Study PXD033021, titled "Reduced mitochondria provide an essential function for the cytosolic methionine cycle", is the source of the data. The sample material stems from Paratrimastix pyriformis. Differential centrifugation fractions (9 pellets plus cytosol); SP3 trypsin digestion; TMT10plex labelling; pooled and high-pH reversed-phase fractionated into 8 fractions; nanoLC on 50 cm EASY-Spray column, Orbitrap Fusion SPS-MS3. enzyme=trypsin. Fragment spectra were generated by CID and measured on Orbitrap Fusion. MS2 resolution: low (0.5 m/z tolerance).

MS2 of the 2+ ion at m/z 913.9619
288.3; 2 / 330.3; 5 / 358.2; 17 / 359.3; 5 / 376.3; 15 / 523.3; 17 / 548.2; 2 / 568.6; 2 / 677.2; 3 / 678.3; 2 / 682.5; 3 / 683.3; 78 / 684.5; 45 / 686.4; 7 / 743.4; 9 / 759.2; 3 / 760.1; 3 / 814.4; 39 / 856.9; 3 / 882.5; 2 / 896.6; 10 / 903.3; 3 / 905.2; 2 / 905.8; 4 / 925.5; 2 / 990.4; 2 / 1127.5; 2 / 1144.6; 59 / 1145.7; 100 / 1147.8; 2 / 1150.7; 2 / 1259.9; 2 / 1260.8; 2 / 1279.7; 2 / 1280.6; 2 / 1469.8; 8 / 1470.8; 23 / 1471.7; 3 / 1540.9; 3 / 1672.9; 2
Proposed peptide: [TMT6plex]-QPLDPGSPEEMELR
Confidence: 0.99
Could also be: none
Chemical formula: C75[13C]4H128N19[15N]O27S | Calculated mass: 1825.9083 Da | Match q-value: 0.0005 | Protein: Queuosine 5'-phosphate N-glycosylase/hydrolase (PAPYR_9233, A0ABQ8U8V3) | Protein's organism: Paratrimastix pyriformis | Neutral mass: 1825.909 Da
What each peak is: {"288.3": "y2", "330.3": "a1", "358.2": "b1", "359.3": "b1 iso1", "548.2": "y4", "677.2": "y5", "683.3": "b4", "684.5": "b4 iso1", "896.6": "a7", "903.3": "y7", "905.2": "prec-H2O++", "990.4": "y8", "1127.5": "y10-NH3", "1144.6": "y10", "1150.7": "b9", "1279.7": "b10", "1469.8": "y13"}